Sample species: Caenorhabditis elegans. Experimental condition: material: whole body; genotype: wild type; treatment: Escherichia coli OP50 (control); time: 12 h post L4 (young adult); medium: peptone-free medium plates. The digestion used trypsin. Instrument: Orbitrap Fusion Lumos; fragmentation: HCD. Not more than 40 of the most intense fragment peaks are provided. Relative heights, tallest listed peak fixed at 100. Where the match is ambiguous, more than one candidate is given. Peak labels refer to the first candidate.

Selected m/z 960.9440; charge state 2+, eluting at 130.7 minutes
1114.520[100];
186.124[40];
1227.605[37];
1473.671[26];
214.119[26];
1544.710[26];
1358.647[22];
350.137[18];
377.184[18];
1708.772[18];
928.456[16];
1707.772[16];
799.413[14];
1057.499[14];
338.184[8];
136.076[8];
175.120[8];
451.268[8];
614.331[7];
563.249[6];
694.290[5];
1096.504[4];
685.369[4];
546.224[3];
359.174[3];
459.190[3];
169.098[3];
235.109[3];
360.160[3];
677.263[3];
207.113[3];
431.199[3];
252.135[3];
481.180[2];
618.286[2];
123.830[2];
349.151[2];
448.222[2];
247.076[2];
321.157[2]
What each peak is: y1 +R (175.120) | y2 +Y (338.184) | y3 +L (451.268) | y4 +Y (614.331) | y5 +A (685.369) | y6 +N (799.413) | y7 +E (928.456) | y8 +E (1057.499) | y9 +G (1114.520) | y10 +L (1227.605) | y11 +M (1358.647) | y12 +D (1473.671) | y13 +A (1544.710) | y14 +Y (1707.772) | b2 +NV (214.119) | b3 +Y (377.184) | b4 +A (448.222) | b5 +D (563.249) | b6 +M (694.290) | y2-NH3 (321.157) | y9-H2O (1096.504) | b3-H2O (359.174) | b3-NH3 (360.160) | b5-NH3 (546.224) | b6-NH3 (677.263) | a2 (186.124) | int. YA-CO (207.113) | int. YA (235.109) | int. DM (247.076) | int. NAY (349.151) | int. YAD (350.137) | int. ADML (431.199) | int. YADM (481.180) | immonium Y (136.076) | y14 13C (1708.772)
Candidates:
#1 NVYADMLGEENAYLYR (confidence 0.99)
Chemical formula: C85H125N21O28S
Mass error: +0.6 ppm
Matched intensity: 97%
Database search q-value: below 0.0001
Residues the ladder does not order: N1-V2